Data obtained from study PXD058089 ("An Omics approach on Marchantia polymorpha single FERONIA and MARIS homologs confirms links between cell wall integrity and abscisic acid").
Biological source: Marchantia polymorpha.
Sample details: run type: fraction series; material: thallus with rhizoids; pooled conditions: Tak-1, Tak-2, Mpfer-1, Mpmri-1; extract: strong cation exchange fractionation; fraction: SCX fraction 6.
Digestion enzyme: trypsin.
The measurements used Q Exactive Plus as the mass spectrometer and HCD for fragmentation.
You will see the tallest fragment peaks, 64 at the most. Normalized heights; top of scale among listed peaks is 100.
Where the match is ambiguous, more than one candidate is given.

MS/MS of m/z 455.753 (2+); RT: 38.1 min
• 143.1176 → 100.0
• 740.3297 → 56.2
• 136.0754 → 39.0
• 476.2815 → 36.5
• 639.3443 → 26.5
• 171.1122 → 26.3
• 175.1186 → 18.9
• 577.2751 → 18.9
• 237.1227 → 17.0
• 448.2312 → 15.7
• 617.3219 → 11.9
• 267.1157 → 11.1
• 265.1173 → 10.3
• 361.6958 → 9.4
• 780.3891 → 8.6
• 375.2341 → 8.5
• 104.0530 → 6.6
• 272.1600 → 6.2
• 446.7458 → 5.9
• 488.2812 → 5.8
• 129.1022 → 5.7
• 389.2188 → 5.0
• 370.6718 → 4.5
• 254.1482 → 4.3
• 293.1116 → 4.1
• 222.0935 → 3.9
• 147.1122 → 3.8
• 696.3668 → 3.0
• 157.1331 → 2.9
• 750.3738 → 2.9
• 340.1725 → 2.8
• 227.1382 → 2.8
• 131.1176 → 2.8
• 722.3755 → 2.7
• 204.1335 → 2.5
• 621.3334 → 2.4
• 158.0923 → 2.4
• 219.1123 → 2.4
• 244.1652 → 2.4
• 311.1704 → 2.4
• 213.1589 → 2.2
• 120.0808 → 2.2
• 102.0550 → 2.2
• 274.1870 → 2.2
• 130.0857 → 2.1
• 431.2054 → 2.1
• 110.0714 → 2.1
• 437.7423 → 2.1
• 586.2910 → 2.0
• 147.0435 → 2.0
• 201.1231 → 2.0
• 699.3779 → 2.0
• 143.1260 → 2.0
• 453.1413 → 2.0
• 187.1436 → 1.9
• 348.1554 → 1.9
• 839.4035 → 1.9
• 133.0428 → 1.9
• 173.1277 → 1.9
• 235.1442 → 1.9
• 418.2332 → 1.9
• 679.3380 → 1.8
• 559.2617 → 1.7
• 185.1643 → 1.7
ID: GLTYTTVR
Est. probability: 99%
Theoretical neutral mass: 909.4920 Da | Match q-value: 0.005 | From protein: Carboxypeptidase (Mp_4g14670, A0AAF6B9X8) | Residues: 432-439 | Precursor neutral mass: 909.491 Da
Ion assignments:
ion	m/z
a2	143.1176
Y immonium	136.0754
y4	476.2815
y5	639.3443
b2	171.1122
y1	175.1186
int(TY-28)	237.1227
int(TY)	265.1173
y6-18(2+)	361.6958
y3	375.2341
b3	272.1600
parent-18(2+)	446.7458
b3-18	254.1482
y6-18	722.3755
y5-18	621.3334
y1-17	158.0923
a3	244.1652
y5-18(2+)	311.1704
y2	274.1870
int(TV)	201.1231
int(TV-28)	173.1277
y7-18(2+)	418.2332